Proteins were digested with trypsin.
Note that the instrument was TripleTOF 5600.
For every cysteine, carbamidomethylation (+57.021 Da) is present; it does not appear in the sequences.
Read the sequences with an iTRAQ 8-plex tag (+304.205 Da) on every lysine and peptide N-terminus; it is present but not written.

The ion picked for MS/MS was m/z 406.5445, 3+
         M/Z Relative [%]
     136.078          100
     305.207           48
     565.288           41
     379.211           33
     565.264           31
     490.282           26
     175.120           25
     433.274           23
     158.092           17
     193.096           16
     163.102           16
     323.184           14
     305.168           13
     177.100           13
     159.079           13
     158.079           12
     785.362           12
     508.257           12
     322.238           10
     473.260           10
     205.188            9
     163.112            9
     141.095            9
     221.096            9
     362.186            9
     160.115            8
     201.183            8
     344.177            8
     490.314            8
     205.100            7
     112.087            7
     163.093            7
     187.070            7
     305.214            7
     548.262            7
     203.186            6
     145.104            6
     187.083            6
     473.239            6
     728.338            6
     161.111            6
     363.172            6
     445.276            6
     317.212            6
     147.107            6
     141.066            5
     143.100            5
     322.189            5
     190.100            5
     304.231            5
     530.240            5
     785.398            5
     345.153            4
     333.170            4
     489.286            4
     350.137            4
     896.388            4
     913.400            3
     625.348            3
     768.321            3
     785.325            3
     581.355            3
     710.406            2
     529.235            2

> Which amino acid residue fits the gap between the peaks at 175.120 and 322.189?
Gap 147.069: phenylalanine (F), residue mass 147.068.

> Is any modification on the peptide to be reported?
No, none to report.

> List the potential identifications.
QGYGEGFR
How sure: secure

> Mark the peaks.
- 112.087: R-NH3 immonium
- 136.078: Y immonium
- 158.092: y1-NH3
- 175.120: y1
- 305.214: cleaved tag
- 322.189: y2
- 350.137: YGE internal
- 362.186: y3-NH3
- 379.211: y3
- 433.274: b1
- 508.257: y4
- 728.338: y6
- 785.362: y7